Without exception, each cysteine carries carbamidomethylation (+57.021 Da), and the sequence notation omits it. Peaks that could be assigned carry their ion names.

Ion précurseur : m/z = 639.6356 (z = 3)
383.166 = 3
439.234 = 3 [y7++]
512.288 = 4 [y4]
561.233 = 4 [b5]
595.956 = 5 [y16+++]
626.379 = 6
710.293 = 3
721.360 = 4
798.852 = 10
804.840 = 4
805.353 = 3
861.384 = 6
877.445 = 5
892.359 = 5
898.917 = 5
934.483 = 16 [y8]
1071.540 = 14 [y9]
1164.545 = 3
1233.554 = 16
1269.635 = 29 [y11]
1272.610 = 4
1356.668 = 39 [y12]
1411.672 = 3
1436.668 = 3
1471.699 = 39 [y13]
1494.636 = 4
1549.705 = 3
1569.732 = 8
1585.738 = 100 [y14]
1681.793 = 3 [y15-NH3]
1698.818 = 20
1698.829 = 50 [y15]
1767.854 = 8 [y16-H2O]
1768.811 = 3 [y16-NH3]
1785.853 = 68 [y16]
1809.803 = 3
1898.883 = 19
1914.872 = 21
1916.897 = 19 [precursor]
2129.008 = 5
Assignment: MSINDSPTHGHDIHVTR (99%)
PTMs: none
Molecular formula: C79H125N27O27S
Error: -5.7 ppm
Protein's organism: Mus musculus
Observed mass: 1915.885 Da

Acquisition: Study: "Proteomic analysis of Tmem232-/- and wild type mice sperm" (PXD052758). The sample is from Mus musculus. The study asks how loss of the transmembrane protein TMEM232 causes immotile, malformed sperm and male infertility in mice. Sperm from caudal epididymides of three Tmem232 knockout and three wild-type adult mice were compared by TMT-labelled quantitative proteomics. The proteins were cleaved with trypsin. The peptides were measured on timsTOF Pro. The peak lists were processed by MaxQuant, which moves fragments of known charge to their 1+ m/z.